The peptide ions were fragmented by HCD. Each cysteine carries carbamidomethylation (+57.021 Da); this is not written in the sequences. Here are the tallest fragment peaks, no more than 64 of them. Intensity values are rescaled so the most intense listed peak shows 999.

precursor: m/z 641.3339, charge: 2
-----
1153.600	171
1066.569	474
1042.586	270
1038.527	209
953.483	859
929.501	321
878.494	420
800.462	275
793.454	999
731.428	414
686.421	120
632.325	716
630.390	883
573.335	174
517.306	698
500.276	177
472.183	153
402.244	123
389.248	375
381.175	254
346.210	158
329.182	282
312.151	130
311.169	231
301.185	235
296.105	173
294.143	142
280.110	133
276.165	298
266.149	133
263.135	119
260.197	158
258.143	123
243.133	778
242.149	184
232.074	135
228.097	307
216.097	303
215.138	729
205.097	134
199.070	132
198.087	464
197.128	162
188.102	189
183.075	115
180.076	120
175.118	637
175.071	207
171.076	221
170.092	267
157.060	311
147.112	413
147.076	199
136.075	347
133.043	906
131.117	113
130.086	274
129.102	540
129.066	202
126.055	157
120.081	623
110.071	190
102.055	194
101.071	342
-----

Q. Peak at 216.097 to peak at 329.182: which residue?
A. Delta = 113.085; match: leucine or isoleucine (L/I) (residue mass 113.084).

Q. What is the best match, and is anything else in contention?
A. QSLCYLQLTR (almost certain, 99%)

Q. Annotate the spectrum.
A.
| m/z | ion |
|---|---|
| 101.071 | a1 |
| 133.043 | immonium C(cam) |
| 136.075 | immonium Y |
| 175.118 | y1 |
| 188.102 | a2 |
| 197.128 | int(LT-H2O) |
| 198.087 | b2-H2O |
| 199.070 | b2-NH3 |
| 215.138 | int(LT) |
| 216.097 | b2 |
| 242.149 | int(LQ) |
| 276.165 | y2 |
| 301.185 | a3 |
| 311.169 | b3-H2O |
| 312.151 | b3-NH3 |
| 329.182 | b3 |
| 389.248 | y3 |
| 472.183 | b4-NH3 |
| 500.276 | y4-NH3 |
| 517.306 | y4 |
| 630.390 | y5 |
| 632.325 | parent-H2O++ |
| 793.454 | y6 |
| 953.483 | y7 |
| 1066.569 | y8 |
| 1153.600 | y9 |